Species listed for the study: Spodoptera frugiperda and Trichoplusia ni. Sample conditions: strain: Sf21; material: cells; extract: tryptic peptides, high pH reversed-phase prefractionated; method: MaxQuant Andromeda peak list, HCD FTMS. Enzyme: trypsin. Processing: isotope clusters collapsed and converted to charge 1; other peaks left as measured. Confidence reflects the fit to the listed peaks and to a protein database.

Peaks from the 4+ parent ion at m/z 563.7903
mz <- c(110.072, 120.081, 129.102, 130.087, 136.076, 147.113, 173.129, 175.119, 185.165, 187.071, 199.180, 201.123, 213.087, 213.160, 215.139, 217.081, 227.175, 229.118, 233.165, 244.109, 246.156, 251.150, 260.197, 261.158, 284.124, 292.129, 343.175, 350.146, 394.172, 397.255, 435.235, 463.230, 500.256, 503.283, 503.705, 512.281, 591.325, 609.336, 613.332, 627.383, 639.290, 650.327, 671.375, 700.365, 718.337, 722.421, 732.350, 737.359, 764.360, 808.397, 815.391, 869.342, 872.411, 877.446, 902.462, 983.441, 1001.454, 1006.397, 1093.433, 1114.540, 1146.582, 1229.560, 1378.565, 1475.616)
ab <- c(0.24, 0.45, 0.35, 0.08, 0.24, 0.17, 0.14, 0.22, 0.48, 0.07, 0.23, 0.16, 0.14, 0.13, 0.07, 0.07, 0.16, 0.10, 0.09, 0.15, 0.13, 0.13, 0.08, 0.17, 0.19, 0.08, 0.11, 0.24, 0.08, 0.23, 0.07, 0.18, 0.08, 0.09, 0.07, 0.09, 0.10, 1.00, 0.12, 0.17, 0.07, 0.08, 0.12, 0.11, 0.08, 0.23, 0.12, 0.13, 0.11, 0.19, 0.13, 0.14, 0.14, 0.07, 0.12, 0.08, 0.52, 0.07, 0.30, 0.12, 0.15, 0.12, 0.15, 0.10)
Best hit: IVRDESN[Deamidated]GELDTSLLPDHLK
Confidence: very strong, 99%
Close rivals: none
PTMs: deamidation on N7 | Formula: C96H158N26O36 | Calculated monoisotopic mass: 2251.1332 Da | Error: -0.5 ppm | Share of listed intensity explained: 58% | Cleavages seen: 14 of 19 | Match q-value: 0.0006 | Precursor neutral mass: 2251.132 Da | Order taken from the database: I1-V2, R3-E5, T12-L14
Peak annotations:
mz,ion
147.11,y1 +K
260.20,y2 +L
397.26,y3 +H
512.28,y4 +D
609.34,y5 +P
722.42,y6 +L
213.16,b2 +IV
613.33,b5 +RDE
700.37,b6 +S
815.39,b7 +N[Deamidated]
872.41,b8 +G
1001.45,b9 +E
1114.54,b10 +L
1229.56,b11 +D
129.10,y1-H2O
130.09,y1-NH3
591.33,y5-H2O
983.44,b9-H2O
185.17,a2
173.13,internal SL-CO
187.07,internal GE
199.18,internal LL-CO
201.12,internal SL
213.09,internal PD
217.08,internal ES
227.18,internal LL
229.12,internal LD
251.15,internal HL
350.15,internal PDH
463.23,internal LPDH
110.07,H immonium